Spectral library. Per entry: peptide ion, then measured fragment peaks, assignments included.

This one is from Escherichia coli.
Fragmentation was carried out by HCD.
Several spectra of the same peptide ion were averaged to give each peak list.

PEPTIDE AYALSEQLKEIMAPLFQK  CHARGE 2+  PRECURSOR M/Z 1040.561
147.113	10	y1
183.149	9	internal-PL-CO
207.113	15	a2
211.144	15	internal-PL
235.108	34	b2
240.134	6	?
257.161	17	y2-H2O
258.144	25	y2-NH3
263.141	55	?
275.171	24	y2
276.134	11	internal-FQ
306.145	66	b3
334.178	28	?
345.140	8	internal-SEQ
352.189	68	?
358.212	9	internal-PLF
375.167	4	?
391.234	7	a4
419.229	12	b4
422.240	40	y3
486.271	13	internal-PLFQ
504.209	9	?
506.262	7	b5
529.259	5	?
535.324	6	y4
573.307	7	?
615.352	7	y5-NH3
617.292	7	b6-H2O
632.376	100	y5
635.303	8	b6
652.331	5	?
686.391	7	y6-NH3
703.414	35	y6
724.875	4	b13++
745.351	6	b7-H2O
763.362	19	b7
814.449	5	?
831.446	13	y14++
834.454	26	y7
858.435	5	b8-H2O
876.446	21	b8
887.992	11	y15++
923.511	13	y16++
947.538	18	y8
1005.543	4	?
1030.524	8	?
1031.549	10	parent-H2O++
1058.570	5	y9-H2O
1076.580	29	y9
1115.575	5	b10-H2O
1133.584	25	b10
1204.675	37	y10
1214.647	5	?
1246.668	22	b11
1317.757	21	y11
1377.709	15	b12
1384.663	27	?
1428.789	6	y12-NH3
1445.816	12	y12
1448.746	31	b13
1574.862	9	y13
1658.884	7	b15
1661.895	21	y14
1805.949	6	b16
How sure: confident

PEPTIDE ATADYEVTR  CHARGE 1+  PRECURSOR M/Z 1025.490
72.081	2	imm. V
74.149	4	?
95.603	2	?
97.364	3	?
97.370	5	?
100.196	2	?
112.087	10	imm. R-NH3
113.936	6	?
113.945	17	?
136.076	7	imm. Y
139.009	2	?
139.826	2	?
157.108	2	y1-H2O
158.093	8	?
171.718	2	?
173.092	3	b2
175.119	63	y1
186.868	2	?
188.640	2	?
201.122	2	internal-VT
210.653	2	?
225.343	2	?
259.141	8	?
276.168	8	y2
293.115	8	internal-YE
358.209	6	?
359.157	10	b4
375.234	17	y3
392.179	2	internal-YEV
408.140	3	internal-DYE
479.180	3	internal-ADYE
487.256	3	y4-NH3
502.665	2	?
504.211	3	b5-H2O
522.219	2	b5
633.253	7	b6-H2O
651.264	12	b6
667.340	100	y5
750.329	3	b7
782.371	2	y6
833.377	3	b8-H2O
851.402	2	?
981.459	12	?
1007.474	9	parent-H2O
1008.461	3	parent-NH3
How sure: confident

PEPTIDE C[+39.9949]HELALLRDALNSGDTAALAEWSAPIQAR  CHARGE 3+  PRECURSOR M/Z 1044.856
215.102	23	?
218.150	5	?
246.156	7	y2
254.150	10	?
280.166	6	?
284.124	68	?
302.134	42	?
325.223	13	?
341.146	5	?
358.212	5	?
369.214	7	internal-SAPI
397.208	24	?
410.113	11	b3
427.219	8	?
501.282	25	?
515.284	12	?
523.197	9	b4
556.260	7	?
584.350	26	y5
585.342	15	?
594.233	15	b5
615.325	14	?
655.389	19	y6
656.381	11	y6 M+1
669.344	8	?
742.422	19	y7
743.414	15	y7 M+1
752.383	16	?
782.428	5	?
823.421	21	?
838.443	56	?
866.409	16	b16-H2O++
875.416	10	b16++
894.457	26	?
902.426	12	b17-NH3++
928.498	18	y8
938.490	5	?
946.950	12	?
976.501	5	b8
1007.541	16	?
1057.542	15	y9
1058.532	16	y9 M+1
1061.560	6	?
1065.531	5	?
1120.625	9	?
1128.590	18	?
1129.601	24	?
1175.604	16	?
1216.653	8	?
1241.677	9	?
1249.666	11	?
1275.652	14	b11
1313.702	8	?
1378.711	23	?
1384.713	9	?
1389.696	10	b12
1477.767	7	?
1526.783	8	?
1529.771	7	?
1578.823	6	?
1589.813	5	?
1657.863	6	?
1675.880	100	?
1736.923	18	?
How sure: confident